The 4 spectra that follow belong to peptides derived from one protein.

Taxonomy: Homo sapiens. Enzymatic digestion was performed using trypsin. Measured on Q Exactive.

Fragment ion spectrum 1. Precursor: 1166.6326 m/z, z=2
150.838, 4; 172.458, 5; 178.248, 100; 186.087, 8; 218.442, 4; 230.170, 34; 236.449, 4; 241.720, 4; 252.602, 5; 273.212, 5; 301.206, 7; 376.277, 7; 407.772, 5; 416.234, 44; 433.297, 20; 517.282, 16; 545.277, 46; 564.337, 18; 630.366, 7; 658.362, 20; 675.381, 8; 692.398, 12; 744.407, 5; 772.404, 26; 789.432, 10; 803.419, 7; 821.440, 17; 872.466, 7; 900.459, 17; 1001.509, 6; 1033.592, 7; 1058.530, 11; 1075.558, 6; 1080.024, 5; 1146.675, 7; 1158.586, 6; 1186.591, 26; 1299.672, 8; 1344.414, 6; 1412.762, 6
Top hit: [TMT6plex]-ADELNQTGQILVEQMGK[TMT6plex]
Confidence: high
Marked peaks: b3 545.277; b2 416.234; whole tag 230.170; b5 772.404; b9 1186.591; b4 658.362; y2 433.297; y3 564.337; y5 821.440; b6 900.459; a3 517.282; y4 692.398; b8 1058.530; b10 1299.672; internal GQ 186.087; a6 872.466; y1 376.277; a4 630.366; b1 301.206; y7 1033.592; y8 1146.675; b7 1001.509; b11 1412.762; a5 744.407; a1 273.212

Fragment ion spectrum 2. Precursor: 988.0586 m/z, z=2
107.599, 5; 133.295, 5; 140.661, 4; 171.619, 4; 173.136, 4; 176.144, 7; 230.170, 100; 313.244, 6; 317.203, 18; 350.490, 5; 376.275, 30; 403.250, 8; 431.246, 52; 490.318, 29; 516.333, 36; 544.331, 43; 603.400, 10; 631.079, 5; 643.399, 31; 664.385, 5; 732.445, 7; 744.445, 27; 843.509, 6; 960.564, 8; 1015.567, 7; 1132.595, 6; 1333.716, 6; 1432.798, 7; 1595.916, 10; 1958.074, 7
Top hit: [TMT6plex]-SNIVTVGDVEEINK[TMT6plex]
Confidence: high
Marked peaks: whole tag 230.170; b2 431.246; b3 544.331; a3 516.333; b4 643.399; y1 376.275; y2 490.318; b5 744.445; b1 317.203; y3 603.400; y6 960.564; a2 403.250; y4 732.445; b8 1015.567; y8 1132.595; b6 843.509

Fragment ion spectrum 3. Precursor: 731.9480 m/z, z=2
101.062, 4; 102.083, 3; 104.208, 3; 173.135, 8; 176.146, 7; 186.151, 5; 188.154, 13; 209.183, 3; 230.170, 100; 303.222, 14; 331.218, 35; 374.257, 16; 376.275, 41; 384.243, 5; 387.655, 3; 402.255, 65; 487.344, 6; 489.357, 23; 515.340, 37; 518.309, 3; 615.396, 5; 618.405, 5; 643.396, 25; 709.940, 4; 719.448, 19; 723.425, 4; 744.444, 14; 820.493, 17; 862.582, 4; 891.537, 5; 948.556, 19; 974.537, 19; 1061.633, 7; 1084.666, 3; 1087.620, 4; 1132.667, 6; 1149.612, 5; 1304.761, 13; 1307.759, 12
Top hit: [TMT6plex]-TAIQTTEIK[TMT6plex]
Confidence: high
Marked peaks: whole tag 230.170; b2 402.255; y1 376.275; b3 515.340; b1 331.218; b4 643.396; y2 489.357; y6 948.556; y4 719.448; b7 974.537; y5 820.493; a2 374.257; a1 303.222; b5 744.444; y7 1061.633; y8 1132.667; a3 487.344; y3 618.405; b2-H2O 384.243; b8 1087.620; precursor-NH3(2+) 723.425

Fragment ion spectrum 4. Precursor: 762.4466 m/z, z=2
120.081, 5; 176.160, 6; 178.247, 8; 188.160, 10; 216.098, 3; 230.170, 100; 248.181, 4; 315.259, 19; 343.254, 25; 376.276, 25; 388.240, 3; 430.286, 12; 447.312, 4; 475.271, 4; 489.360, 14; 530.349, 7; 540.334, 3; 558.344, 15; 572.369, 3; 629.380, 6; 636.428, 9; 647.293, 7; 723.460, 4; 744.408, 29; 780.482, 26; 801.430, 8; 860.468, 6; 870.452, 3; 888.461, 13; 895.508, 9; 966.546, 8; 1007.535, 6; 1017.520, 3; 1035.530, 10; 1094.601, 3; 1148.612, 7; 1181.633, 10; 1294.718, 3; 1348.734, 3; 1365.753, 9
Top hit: [TMT6plex]-LSQADGSFLK[TMT6plex]
Confidence: high
Marked peaks: whole tag 230.170; b5 744.408; y5 780.482; y1 376.276; b1 343.254; a1 315.259; b3 558.344; y2 489.360; b7 888.461; b2 430.286; b8 1035.530; y9 1181.633; y3 636.428; y6 895.508; y7 966.546; b6 801.430; b9 1148.612; a3 530.349; a7 860.468; a8 1007.535; b4 629.380; immonium F 120.081; y4 723.460; b3-H2O 540.334; b8-H2O 1017.520; y8 1094.601; internal SQ 216.098; b7-H2O 870.452

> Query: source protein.
Utrophin (UTRN, P46939).